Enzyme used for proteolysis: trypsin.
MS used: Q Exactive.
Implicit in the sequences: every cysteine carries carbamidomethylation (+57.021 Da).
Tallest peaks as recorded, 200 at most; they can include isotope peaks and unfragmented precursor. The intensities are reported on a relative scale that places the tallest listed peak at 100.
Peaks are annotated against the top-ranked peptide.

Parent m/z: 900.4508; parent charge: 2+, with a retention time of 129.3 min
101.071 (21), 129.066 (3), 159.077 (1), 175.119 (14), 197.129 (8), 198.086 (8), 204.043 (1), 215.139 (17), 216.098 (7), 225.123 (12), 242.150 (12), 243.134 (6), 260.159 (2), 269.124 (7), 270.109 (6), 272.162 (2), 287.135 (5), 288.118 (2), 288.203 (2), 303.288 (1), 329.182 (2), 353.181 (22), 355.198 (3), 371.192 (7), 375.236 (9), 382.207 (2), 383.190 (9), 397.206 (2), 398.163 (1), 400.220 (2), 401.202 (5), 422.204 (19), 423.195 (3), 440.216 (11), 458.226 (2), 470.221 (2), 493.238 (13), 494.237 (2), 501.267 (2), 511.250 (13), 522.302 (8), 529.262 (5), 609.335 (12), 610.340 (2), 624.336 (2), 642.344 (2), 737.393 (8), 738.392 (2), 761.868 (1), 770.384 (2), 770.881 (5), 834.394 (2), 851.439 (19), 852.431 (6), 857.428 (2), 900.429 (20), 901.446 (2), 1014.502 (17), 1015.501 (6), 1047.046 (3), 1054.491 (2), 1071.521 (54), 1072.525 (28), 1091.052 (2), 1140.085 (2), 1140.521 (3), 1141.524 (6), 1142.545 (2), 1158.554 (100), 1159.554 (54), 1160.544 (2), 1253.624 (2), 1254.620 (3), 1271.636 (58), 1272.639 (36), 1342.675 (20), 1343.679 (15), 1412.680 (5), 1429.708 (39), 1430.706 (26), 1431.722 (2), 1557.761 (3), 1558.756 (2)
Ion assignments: 175.12 -> y(1) | 288.20 -> y(2) | 375.24 -> y(3) | 522.30 -> y(4) | 609.34 -> y(5) | 737.39 -> y(6) | 851.44 -> y(7) | 1014.50 -> y(8) | 1429.71 -> y(13) | 1557.76 -> y(14) | 243.13 -> b(2) | 371.19 -> b(3) | 1412.68 -> y(13)-NH3 | 770.38 -> y(14)-H2O++ | 225.12 -> b(2)-H2O | 353.18 -> b(3)-H2O | 215.14 -> a(2) | 242.15 -> internal GAL | 272.16 -> internal ALS | 329.18 -> internal GALS | 101.07 -> imm. Q | 610.34 -> y(5) iso1 | 738.39 -> y(6) iso1 | 1015.50 -> y(8) iso1 | 1430.71 -> y(13) iso1 | 1558.76 -> y(14) iso1
Best hit: ELQGALSSYNQSFSIR
Certainty: confident, 99%
Alternatives: none in contention
PTMs: none
Calculated monoisotopic mass: 1798.8850 Da
Share of listed intensity explained: 32%
Bonds covered: 10 of 15
Measured neutral mass: 1798.887 Da